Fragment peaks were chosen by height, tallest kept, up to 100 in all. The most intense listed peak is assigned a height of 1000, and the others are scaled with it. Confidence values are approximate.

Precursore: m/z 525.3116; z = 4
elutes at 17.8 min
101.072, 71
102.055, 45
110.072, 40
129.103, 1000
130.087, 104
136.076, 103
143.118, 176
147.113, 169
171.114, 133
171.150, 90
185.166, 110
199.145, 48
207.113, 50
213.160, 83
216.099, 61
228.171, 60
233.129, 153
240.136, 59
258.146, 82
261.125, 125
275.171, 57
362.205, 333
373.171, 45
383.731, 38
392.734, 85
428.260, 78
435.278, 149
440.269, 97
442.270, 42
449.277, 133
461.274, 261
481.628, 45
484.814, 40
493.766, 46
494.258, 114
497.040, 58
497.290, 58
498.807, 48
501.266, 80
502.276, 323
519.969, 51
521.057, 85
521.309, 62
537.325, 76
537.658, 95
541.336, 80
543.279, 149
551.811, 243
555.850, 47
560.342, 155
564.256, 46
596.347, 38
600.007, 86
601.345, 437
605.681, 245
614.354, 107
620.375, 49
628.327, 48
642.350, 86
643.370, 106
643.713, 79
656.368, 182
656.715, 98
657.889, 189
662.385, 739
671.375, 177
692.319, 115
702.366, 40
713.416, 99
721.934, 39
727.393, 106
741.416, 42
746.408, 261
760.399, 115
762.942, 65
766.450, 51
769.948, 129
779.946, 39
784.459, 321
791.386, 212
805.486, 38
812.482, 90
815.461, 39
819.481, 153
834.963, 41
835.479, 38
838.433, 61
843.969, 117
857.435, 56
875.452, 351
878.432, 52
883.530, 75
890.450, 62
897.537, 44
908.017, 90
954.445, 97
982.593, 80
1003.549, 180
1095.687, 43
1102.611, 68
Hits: {"IGIKEDKIVVKEGEVVSQK": "firm"}
Modified residues: none | Chemical formula: C93H164N24O30 | Precursor mass error: +6.1 ppm | Share of listed intensity explained: 72% | Backbone bonds with an ion: 17 of 18 | From protein: Large ribosomal subunit protein uL10 (rpl10, Q6M0L1)
Annotated peaks: 129.103 -> y1-18 | 662.385 -> y18(3+) | 601.345 -> y11(2+) | 875.452 -> y8 | 362.205 -> y3 | 502.276 -> y9(2+) | 784.459 -> b7 | 461.274 -> y4 | 746.408 -> y7 | 605.681 -> y16(3+) | 551.811 -> y10(2+) | 657.889 -> y12(2+) | 656.368 -> b6 | 1003.549 -> y9 | 671.375 -> y6-18 | 143.118 -> a2 | 147.113 -> y1 | 560.342 -> y5 | 819.481 -> b15(2+) | 171.114 -> b2 | 449.277 -> b8(2+) | 769.948 -> b14(2+) | 843.969 -> y15(2+) | 185.166 -> int. IV-28 | 643.370 -> y17(3+) | 130.087 -> y1-17 | 713.416 -> y13-17(2+) | 440.269 -> b8-18(2+) | 171.150 -> int. VV-28 | 908.017 -> y16(2+) | 392.734 -> b7(2+) | 521.057 -> prec-17(4+) | 213.160 -> int. IV | 258.146 -> y2-17 | 541.336 -> b5 | 501.266 -> int. KEDK | 101.072 -> Q immonium | 1102.611 -> y10 | 521.309 -> prec-17(4+) 13C | 216.099 -> int. SQ | 228.171 -> int. VK | 497.290 -> y18(4+) 13C | 497.040 -> y18(4+) | 275.171 -> y2 | 857.435 -> y8-18 | 519.969 -> y14(3+) | 766.450 -> b7-18 | 498.807 -> b9(2+) | 199.145 -> int. VV | 493.766 -> y9-17(2+) | 481.628 -> y13(3+) | 373.171 -> int. KED | 102.055 -> E immonium | 897.537 -> b8 | 1095.687 -> b10 | 834.963 -> y15-18(2+) | 721.934 -> y13(2+) | 383.731 -> b7-18(2+)

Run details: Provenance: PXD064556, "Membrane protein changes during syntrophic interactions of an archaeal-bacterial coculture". The study's record names Nitratidesulfovibrio vulgaris str. Hildenborough and Methanococcus maripaludis S2. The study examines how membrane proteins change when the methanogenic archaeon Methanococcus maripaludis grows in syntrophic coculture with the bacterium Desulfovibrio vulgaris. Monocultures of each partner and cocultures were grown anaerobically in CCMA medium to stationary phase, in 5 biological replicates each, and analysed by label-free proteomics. Conditions of this sample: material: whole cells; medium: CCMA medium, anaerobic, 37 °C; time: stationary phase. Cleavage enzyme: trypsin. Precursors were fragmented using HCD; instrument: Orbitrap Exploris 480.